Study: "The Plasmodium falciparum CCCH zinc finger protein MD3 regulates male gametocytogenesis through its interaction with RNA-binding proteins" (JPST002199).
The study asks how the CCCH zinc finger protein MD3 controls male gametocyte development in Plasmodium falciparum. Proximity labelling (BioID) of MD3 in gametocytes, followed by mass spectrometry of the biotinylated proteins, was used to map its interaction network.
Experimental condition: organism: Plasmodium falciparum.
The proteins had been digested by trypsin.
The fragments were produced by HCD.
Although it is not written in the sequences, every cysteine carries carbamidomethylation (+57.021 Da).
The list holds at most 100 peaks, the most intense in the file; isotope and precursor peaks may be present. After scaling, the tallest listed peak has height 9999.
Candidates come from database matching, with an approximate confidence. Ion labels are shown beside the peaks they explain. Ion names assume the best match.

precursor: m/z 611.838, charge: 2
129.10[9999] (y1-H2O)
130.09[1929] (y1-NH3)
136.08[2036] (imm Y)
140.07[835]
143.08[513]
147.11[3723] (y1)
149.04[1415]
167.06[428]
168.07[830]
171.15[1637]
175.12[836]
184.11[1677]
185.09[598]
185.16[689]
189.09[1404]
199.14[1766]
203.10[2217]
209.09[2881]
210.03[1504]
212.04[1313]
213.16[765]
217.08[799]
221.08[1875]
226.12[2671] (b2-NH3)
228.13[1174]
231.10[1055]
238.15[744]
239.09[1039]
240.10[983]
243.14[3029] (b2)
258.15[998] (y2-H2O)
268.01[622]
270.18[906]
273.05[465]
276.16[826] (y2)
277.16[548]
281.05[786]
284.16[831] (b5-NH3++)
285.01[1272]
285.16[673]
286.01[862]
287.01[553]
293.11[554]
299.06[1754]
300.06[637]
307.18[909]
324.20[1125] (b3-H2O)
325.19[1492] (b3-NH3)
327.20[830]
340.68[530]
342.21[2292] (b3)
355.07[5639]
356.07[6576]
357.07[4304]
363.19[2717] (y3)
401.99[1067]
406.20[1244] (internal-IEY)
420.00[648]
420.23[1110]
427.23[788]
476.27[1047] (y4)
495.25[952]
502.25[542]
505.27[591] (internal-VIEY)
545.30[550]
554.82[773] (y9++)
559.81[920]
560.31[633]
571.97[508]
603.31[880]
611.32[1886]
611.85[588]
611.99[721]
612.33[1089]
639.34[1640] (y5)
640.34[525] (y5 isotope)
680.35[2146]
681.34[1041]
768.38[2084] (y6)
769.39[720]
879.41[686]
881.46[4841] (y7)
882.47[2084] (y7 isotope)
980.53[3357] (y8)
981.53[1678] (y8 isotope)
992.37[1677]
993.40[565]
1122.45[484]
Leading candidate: NKVIEYISEK
Certainty: 99%
Formula: C55H91N13O18
Share of listed intensity explained: 41%
Backbone bonds with an ion: 9 of 9
Precursor neutral mass: 1221.661 Da